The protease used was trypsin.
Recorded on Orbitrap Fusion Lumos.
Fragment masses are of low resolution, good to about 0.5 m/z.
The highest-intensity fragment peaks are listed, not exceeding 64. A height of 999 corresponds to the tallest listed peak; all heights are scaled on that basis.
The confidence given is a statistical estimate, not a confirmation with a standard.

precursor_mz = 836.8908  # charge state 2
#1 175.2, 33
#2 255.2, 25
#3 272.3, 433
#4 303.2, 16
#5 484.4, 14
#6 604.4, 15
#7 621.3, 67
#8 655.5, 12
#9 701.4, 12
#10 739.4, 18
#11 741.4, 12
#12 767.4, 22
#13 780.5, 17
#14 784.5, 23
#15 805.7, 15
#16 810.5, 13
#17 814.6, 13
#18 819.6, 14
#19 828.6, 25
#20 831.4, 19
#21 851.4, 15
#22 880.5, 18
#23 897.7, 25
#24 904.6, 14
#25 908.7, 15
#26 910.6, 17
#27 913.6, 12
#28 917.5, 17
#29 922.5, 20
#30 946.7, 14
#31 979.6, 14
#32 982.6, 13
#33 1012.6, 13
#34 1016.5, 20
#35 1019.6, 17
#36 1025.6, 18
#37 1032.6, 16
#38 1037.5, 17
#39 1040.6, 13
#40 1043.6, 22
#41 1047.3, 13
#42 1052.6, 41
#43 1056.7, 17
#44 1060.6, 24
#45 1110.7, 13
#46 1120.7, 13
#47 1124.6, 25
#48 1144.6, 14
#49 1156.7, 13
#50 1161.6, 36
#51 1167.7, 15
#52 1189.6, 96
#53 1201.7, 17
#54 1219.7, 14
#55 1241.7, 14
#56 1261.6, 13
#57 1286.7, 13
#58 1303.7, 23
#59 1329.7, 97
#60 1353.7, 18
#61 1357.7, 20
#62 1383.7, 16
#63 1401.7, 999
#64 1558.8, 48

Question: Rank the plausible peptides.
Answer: YRWDYIYEPDPR, 99%

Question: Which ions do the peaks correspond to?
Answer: 175.2 y1; 255.2 y2-NH3; 272.3 y2; 484.4 y4; 621.3 b4; 767.4 b5-NH3; 784.5 b5; 897.7 b6; 1043.6 b7-NH3; 1052.6 y8; 1060.6 b7; 1161.6 a8; 1189.6 b8; 1286.7 b9; 1401.7 b10